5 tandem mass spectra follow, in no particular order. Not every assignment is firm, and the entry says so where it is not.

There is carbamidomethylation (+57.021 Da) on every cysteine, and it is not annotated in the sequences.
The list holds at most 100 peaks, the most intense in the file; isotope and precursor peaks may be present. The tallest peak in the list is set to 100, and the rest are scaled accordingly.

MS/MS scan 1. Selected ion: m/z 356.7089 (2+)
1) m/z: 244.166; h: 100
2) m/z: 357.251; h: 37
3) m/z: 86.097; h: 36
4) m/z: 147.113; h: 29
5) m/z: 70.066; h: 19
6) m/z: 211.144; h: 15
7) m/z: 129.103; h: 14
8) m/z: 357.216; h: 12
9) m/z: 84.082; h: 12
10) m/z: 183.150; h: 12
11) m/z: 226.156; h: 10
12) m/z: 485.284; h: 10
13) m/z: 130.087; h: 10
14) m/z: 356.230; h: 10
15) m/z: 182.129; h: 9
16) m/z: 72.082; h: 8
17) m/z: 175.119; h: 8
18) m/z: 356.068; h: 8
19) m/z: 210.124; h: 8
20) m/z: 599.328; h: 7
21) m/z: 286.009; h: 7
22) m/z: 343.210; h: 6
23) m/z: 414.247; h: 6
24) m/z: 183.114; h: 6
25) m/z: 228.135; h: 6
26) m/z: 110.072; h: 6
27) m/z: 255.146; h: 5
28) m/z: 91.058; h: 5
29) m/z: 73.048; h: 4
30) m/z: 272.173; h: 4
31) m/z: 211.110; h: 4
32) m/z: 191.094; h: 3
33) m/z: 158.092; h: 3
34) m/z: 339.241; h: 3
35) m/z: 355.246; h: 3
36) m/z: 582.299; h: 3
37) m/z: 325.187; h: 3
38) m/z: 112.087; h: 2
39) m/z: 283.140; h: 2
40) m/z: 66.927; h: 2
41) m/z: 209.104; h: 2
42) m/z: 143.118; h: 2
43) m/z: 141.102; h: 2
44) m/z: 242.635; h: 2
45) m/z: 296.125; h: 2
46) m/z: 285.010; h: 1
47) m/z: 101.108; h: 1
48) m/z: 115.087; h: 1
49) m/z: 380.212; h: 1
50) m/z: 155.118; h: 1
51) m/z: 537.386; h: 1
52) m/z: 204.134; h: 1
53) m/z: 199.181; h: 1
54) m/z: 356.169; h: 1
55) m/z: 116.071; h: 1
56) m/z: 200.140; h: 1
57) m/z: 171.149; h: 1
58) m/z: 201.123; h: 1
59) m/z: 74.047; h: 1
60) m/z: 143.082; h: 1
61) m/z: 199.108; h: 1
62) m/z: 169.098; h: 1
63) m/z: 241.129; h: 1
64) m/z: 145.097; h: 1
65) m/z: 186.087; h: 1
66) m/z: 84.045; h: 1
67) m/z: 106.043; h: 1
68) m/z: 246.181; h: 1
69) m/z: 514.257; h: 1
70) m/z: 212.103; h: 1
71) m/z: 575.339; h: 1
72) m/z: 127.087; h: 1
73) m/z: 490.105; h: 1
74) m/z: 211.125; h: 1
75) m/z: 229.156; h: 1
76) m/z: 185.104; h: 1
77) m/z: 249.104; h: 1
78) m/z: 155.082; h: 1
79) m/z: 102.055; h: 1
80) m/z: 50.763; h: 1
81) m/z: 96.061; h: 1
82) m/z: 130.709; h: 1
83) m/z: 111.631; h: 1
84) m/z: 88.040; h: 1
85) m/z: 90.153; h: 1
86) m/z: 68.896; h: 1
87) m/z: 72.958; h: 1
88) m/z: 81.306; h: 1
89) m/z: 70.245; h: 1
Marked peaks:
y1 +R	175.119
y2 +P	272.173
y3 +A	343.210
y4 +A	414.247
y5 +A	485.284
y6 +N	599.328
b2 +LN	228.135
y1-NH3	158.092
y2-NH3	255.146
y6-NH3	582.299
b2-H2O	210.124
b2-NH3	211.110
a2	200.140
P immonium	70.066
L/I immonium	86.097
R-NH3 immonium	112.087
b2-H2O isotope	211.125
Best match: LNAAAPR - 0.95
Formula: C30H53N11O9; Calculated monoisotopic mass: 711.4028 Da; Mass error: +0.7 ppm; Organism: Streptomyces rimosus; Neutral mass: 711.403 Da; Order not shown by the fragments: none

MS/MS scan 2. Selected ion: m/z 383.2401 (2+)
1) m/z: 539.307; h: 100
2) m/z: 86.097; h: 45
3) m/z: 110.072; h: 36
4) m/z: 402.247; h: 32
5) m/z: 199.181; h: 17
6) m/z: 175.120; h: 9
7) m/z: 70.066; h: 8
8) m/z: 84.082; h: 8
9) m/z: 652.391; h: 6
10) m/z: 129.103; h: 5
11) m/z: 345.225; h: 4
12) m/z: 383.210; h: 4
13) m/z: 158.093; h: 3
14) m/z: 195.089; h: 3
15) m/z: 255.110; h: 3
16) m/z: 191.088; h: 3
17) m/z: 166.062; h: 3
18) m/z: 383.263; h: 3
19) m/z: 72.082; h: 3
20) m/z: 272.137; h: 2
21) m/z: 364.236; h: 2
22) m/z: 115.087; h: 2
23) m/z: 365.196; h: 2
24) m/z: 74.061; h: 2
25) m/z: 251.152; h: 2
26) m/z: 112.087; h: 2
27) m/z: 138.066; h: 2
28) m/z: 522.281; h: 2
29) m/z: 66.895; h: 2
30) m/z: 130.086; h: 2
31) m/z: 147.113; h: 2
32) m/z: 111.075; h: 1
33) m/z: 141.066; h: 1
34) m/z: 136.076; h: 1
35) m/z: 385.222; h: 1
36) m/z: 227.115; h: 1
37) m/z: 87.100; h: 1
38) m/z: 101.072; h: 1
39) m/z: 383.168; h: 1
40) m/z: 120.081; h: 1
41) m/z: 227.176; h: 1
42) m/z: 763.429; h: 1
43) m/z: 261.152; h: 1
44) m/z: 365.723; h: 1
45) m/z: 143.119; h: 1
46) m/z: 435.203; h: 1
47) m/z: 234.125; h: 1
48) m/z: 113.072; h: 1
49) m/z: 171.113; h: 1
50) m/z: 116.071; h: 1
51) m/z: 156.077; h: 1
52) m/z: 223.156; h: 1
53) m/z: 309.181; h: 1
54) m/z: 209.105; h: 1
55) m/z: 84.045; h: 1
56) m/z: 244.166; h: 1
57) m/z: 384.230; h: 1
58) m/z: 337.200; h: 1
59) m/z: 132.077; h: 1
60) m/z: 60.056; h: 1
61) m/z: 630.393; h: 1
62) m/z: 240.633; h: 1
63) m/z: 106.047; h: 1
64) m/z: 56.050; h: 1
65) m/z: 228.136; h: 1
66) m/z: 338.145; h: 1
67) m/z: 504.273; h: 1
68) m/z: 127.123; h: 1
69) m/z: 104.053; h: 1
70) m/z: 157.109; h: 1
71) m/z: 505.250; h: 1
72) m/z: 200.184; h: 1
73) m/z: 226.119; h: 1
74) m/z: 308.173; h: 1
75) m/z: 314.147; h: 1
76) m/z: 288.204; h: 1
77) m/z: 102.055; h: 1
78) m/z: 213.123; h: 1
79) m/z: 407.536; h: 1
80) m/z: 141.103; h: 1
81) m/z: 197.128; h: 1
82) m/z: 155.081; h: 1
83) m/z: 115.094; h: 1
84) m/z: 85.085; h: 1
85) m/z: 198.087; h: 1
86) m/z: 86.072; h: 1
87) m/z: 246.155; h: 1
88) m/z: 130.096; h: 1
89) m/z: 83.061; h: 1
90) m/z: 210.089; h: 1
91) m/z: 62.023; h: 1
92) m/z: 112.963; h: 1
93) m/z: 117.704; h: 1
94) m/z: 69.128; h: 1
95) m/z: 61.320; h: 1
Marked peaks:
y1 +R	175.120
y2 +L	288.204
y3 +G	345.225
y4 +G	402.247
y5 +H	539.307
y6 +I	652.391
b2 +LI	227.176
b3 +H	364.236
y1-H2O	157.109
y1-NH3	158.093
y4-NH3	385.222
y5-NH3	522.281
a2	199.181
internal GL-CO	143.119
internal GL	171.113
internal HG	195.089
internal IH-CO	223.156
internal GGL	228.136
internal IH	251.152
internal IHG	308.173
internal IHGG	365.196
L/I immonium	86.097
H immonium	110.072
R-NH3 immonium	112.087
L/I immonium isotope	87.100
H immonium isotope	111.075
a2 isotope	200.184
Best match: LIHGGLR - 0.40; alternatively LLHGGLR - 0.40
I/L variants: identical fragment masses.
Neutral mass: 764.466 Da

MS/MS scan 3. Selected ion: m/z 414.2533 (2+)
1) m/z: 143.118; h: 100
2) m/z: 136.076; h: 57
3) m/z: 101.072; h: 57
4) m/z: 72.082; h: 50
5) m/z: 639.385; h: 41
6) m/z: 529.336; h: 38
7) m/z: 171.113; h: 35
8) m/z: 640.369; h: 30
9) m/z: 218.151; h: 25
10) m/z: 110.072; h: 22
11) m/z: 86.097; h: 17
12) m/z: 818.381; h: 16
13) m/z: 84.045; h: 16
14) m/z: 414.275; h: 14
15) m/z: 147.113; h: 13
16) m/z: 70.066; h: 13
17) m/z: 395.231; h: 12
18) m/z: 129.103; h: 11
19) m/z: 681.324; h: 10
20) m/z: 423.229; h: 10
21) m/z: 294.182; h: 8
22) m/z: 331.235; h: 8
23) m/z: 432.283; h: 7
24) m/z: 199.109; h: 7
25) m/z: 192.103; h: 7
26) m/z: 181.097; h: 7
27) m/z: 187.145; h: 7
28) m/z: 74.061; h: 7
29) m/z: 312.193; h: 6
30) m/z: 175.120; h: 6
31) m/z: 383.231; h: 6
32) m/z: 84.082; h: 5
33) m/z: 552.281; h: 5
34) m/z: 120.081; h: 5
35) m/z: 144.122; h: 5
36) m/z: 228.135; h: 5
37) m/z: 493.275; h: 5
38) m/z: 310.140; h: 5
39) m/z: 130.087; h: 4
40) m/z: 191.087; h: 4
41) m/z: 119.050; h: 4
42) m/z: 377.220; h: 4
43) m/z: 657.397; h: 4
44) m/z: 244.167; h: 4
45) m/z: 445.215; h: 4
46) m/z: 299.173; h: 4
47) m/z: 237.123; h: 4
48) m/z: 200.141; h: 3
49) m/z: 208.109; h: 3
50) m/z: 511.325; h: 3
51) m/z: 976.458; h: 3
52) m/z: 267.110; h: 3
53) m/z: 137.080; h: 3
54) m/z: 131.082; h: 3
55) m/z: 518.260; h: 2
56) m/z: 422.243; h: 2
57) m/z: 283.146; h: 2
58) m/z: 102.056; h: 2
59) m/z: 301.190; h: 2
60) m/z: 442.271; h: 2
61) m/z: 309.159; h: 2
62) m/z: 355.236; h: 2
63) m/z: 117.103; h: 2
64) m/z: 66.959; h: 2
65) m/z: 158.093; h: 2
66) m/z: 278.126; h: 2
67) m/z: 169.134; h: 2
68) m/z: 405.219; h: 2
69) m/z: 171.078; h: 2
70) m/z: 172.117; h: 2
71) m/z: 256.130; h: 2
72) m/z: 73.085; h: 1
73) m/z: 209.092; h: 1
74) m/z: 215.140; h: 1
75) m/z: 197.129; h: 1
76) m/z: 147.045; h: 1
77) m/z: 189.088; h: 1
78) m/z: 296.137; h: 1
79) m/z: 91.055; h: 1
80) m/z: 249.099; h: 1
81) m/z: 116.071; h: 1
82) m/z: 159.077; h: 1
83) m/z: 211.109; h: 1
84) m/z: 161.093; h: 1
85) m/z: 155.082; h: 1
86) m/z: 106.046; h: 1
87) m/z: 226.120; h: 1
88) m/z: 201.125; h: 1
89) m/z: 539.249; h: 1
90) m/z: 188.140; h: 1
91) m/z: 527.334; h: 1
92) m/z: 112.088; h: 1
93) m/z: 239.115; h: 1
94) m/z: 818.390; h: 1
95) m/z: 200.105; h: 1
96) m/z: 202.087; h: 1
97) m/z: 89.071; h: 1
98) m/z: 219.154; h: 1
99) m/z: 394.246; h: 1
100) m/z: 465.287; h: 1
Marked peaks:
y1 +K	147.113
y2 +A	218.151
y3 +I	331.235
y4 +T	432.283
y5 +P	529.336
y6 +Q	657.397
b2 +AV	171.113
b3 +Q	299.173
y1-H2O	129.103
y1-NH3	130.087
y2-H2O	200.141
y2-NH3	201.125
y4-H2O	414.275
y5-H2O	511.325
y6-H2O	639.385
y6-NH3	640.369
a2	143.118
internal PT-H2O	181.097
internal TI-CO	187.145
internal TI-H2O	197.129
internal PT	199.109
internal TI	215.140
internal QP	226.120
internal VQ	228.135
internal PTI-H2O	294.182
internal PTI	312.193
internal PTIA	383.231
P immonium	70.066
V immonium	72.082
T immonium	74.061
Q-NH3 immonium	84.045
K-NH3 immonium	84.082
L/I immonium	86.097
Q immonium	101.072
V immonium isotope	73.085
a2 isotope	144.122
b2 isotope	172.117
y2 isotope	219.154
Best match: AVQPTIAK - 0.95
Formula: C37H66N10O11; Calculated monoisotopic mass: 826.4913 Da; Mass error: +1.0 ppm; Organism: Streptomyces rimosus; Neutral mass: 826.492 Da; Order not shown by the fragments: A1-V2

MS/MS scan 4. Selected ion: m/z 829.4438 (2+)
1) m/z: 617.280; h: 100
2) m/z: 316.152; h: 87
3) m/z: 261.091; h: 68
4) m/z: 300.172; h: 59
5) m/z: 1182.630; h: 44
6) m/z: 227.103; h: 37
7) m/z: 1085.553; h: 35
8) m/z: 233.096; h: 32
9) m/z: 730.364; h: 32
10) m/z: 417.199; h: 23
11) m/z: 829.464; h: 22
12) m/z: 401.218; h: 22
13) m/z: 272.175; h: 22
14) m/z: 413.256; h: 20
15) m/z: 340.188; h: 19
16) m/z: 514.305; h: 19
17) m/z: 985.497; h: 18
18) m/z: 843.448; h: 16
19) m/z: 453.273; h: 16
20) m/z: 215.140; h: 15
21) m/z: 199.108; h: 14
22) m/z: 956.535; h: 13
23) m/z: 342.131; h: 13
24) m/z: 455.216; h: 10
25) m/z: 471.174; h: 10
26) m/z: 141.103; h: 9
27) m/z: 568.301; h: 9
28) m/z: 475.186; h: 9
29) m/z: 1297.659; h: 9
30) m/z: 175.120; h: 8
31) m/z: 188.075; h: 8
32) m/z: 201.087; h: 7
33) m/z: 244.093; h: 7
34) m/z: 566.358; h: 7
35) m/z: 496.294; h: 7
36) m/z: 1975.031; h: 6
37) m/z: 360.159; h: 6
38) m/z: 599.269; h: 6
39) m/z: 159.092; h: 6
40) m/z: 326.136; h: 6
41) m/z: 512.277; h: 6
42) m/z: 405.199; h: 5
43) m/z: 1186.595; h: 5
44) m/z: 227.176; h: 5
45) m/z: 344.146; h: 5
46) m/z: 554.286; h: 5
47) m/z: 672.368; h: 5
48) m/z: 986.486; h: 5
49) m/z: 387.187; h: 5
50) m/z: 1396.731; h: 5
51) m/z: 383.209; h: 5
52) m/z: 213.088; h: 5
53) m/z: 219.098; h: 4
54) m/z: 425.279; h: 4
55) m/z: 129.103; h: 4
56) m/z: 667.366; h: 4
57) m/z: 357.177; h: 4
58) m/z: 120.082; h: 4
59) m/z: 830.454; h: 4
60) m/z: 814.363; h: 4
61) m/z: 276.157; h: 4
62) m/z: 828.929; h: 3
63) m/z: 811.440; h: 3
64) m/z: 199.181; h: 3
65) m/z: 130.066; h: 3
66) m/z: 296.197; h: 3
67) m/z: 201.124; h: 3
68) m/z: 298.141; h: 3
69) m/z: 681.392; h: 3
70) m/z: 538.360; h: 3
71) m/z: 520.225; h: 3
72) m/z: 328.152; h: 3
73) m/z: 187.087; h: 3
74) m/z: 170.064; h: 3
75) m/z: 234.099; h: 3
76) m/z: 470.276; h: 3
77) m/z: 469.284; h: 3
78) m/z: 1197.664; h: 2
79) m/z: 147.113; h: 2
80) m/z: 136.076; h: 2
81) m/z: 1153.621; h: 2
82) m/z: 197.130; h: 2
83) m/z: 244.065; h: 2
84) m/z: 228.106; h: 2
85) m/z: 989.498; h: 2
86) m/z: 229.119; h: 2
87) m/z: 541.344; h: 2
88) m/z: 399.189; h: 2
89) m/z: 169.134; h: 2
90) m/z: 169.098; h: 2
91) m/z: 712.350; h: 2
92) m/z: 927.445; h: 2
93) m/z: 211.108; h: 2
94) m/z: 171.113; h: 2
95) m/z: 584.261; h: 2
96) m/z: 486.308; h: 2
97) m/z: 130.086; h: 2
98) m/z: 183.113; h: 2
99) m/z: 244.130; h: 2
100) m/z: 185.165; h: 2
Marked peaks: nothing assigned
Best match: unknown
Neutral mass: 1656.873 Da

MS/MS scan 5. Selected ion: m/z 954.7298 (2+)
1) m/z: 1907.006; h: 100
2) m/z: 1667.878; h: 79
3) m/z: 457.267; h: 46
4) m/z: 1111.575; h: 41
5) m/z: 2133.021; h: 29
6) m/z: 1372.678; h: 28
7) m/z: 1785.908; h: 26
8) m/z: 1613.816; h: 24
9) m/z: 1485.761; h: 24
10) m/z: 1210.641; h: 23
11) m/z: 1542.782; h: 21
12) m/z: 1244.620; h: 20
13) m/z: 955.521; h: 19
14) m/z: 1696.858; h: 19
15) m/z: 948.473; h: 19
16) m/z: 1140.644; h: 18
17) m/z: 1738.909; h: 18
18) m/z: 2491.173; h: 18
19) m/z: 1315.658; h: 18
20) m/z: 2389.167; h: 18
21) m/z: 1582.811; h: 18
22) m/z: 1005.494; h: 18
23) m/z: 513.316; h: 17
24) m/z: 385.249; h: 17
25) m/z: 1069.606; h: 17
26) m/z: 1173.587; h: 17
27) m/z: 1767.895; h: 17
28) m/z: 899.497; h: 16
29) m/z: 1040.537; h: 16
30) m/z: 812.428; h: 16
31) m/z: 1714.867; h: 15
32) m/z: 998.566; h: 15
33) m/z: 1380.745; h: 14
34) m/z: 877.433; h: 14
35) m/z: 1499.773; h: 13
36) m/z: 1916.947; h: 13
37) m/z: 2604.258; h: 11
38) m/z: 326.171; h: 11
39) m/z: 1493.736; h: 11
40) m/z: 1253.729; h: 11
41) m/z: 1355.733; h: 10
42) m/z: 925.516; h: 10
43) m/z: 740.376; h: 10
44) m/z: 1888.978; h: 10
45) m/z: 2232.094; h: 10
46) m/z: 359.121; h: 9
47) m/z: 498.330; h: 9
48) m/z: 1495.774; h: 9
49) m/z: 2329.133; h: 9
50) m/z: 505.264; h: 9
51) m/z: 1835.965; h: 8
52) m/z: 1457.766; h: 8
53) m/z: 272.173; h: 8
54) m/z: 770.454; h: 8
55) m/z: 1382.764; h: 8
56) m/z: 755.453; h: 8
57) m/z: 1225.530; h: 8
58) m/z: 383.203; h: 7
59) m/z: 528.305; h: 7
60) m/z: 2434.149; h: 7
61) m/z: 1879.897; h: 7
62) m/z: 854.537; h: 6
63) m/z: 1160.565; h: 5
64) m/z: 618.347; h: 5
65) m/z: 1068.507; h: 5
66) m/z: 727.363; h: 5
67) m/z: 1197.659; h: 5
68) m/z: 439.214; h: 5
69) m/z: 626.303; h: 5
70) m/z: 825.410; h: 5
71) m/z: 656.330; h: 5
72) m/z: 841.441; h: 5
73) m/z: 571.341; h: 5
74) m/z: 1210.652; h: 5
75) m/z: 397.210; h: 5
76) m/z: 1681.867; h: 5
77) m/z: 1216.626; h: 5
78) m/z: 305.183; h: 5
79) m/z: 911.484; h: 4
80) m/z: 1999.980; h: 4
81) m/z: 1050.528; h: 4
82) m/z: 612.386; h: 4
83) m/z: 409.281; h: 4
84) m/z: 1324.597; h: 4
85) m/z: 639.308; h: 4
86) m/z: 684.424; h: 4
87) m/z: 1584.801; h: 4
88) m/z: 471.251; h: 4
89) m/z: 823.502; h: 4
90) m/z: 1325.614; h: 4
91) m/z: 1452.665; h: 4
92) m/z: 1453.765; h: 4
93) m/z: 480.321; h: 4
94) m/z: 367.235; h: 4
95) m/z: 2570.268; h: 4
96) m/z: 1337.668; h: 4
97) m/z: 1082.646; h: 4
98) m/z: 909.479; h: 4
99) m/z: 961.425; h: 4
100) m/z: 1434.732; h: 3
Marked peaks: nothing assigned
Best match: no confident match
Neutral mass: 1907.445 Da

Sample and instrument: This sample is of Streptomyces rimosus subsp. rimosus origin. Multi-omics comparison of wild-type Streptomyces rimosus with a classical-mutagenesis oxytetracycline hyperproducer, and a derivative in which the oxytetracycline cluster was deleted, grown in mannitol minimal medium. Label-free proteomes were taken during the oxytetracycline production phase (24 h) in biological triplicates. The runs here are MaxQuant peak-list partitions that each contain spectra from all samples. The protease here was trypsin. The measurements were made on Q Exactive HF. Charge deconvolution was applied to those fragments whose charge was readable.